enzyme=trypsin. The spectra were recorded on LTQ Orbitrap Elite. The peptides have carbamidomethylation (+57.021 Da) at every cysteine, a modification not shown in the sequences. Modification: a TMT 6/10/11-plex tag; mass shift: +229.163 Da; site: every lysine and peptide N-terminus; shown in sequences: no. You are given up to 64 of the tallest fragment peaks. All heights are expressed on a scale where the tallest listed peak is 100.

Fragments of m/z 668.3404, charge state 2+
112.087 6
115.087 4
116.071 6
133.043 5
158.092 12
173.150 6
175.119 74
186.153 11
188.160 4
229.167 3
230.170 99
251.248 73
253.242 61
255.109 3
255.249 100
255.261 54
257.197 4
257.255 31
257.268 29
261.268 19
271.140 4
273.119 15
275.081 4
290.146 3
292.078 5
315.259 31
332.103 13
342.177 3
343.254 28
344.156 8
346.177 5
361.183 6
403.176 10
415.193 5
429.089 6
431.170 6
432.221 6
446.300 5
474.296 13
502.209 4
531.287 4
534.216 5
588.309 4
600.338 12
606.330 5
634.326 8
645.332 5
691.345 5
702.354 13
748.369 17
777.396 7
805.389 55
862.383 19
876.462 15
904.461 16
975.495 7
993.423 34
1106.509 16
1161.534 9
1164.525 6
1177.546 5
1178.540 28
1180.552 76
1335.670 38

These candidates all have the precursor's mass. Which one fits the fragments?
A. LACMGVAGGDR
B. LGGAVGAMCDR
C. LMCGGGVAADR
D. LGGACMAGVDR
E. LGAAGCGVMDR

(C)

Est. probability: 0.99
Peak labels: immonium R-NH3 112.087, immonium C(cam) 133.043, y1-NH3+ 158.092, y1+ 175.119, intact tag 230.170, int(GGGV) 271.140, y2-NH3+ 273.119, int(CGG) 275.081, y2+ 290.146, a1+ 315.259, int(CGGG) 332.103, b1+ 343.254, y3-NH3+ 344.156, y3+ 361.183, y4-NH3+ 415.193, y4+ 432.221, a2+ 446.300, b2+ 474.296, y5+ 531.287, y6+ 588.309, a3+ 606.330, b3+ 634.326, y7+ 645.332, b4+ 691.345, y8+ 702.354, b5+ 748.369, a6+ 777.396, b6+ 805.389, y9+ 862.383, a7+ 876.462, b7+ 904.461, b8+ 975.495, y10+ 993.423, parent+ 1335.670